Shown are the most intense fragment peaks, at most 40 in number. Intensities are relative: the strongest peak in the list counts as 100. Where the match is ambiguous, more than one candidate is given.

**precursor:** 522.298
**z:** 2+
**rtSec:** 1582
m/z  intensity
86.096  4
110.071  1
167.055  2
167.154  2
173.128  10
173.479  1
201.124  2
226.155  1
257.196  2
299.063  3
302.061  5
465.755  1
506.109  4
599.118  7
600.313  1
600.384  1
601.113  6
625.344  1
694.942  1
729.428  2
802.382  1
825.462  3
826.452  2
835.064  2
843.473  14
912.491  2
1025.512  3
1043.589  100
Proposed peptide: SLNERPKSL [secure, 99%]
Mods: none
Share of listed intensity explained: 77%
Bonds covered: 6 of 8
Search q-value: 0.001
Neutral mass: 1042.581 Da
Order not shown by the fragments: S1-L2, P6-K7
Interpreted peaks: 86.096 -> imm. L/I | 173.128 -> a2 | 201.124 -> b2 | 600.313 -> b5 | 600.384 -> y5 | 729.428 -> y6 | 825.462 -> b7 | 826.452 -> y7-NH3 | 843.473 -> y7 | 912.491 -> b8 | 1043.589 -> p

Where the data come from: Organism of origin: Homo sapiens. The sample: run type: fraction series; strain: SK-N-MC expressing HLA-A*02:01; material: cells; health: Ewing sarcoma; treatment: untreated; extract: HLA class I peptides (bb7.2 immunoprecipitation); fraction: 2. The peptides were analyzed without enzymatic digestion. Data acquired on Orbitrap Fusion.